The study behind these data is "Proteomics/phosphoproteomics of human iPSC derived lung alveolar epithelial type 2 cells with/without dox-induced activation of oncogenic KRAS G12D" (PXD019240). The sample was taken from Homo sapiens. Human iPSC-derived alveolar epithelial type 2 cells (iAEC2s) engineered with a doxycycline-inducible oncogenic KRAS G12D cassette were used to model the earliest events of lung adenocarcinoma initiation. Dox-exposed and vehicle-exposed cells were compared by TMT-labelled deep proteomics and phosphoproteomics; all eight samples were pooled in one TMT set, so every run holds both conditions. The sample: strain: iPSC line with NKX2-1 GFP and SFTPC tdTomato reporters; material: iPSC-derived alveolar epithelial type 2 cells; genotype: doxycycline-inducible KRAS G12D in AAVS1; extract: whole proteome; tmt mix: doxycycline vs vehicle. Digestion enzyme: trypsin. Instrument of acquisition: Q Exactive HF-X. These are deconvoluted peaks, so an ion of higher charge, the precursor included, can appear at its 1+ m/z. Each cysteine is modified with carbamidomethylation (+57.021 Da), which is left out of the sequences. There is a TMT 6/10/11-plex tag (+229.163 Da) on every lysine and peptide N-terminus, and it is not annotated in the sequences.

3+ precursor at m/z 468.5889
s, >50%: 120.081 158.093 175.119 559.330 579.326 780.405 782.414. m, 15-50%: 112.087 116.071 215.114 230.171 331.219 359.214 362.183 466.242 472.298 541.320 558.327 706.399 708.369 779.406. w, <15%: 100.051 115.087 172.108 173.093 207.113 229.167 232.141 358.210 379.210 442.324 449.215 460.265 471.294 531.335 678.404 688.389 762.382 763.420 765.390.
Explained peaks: y(1) = 175.119, b(2) = 442.324, y(1)-NH3 = 158.093, imm. R-NH3 = 112.087, whole tag = 230.171
Putative peptide: VLPANSMAESR, 0.60; or anything else, 0.40
Precursor neutral mass: 1402.745 Da